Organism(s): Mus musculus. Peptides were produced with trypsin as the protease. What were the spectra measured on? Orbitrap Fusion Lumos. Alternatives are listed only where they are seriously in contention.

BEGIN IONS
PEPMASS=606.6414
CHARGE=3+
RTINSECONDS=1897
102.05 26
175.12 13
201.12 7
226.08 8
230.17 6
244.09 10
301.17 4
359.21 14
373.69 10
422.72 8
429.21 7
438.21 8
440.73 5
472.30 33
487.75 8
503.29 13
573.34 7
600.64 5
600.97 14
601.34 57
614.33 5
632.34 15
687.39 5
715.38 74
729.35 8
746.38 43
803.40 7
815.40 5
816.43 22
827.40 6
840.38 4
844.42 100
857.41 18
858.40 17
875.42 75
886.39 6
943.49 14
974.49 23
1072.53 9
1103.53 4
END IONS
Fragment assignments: 175.12 = y1 | 503.29 = y3 | 632.34 = y4 | 746.38 = y5 | 373.69 = y5 2+ | 875.42 = y6 | 438.21 = y6 2+ | 974.49 = y7 | 487.75 = y7 2+ | 1103.53 = y8 | 359.21 = b1 | 472.30 = b2 | 601.34 = b3 | 715.38 = b4 | 844.42 = b5 | 943.49 = b6 | 1072.53 = b7 | 614.33 = y4-H2O | 729.35 = y5-NH3 | 857.41 = y6-H2O | 858.40 = y6-NH3 | 429.21 = y6-H2O 2+ | 827.40 = b5-NH3 | 573.34 = a3 | 687.39 = a4 | 816.43 = a5 | 600.64 = parent-H2O 3+ | 600.97 = parent-NH3 3+ | 226.08 = EN-H2O internal | 244.09 = EN internal | 102.05 = imm(E) | 230.17 = cleaved tag
Possible peptides:
- (tmt)-ELENEVENEQK(lac)R	70%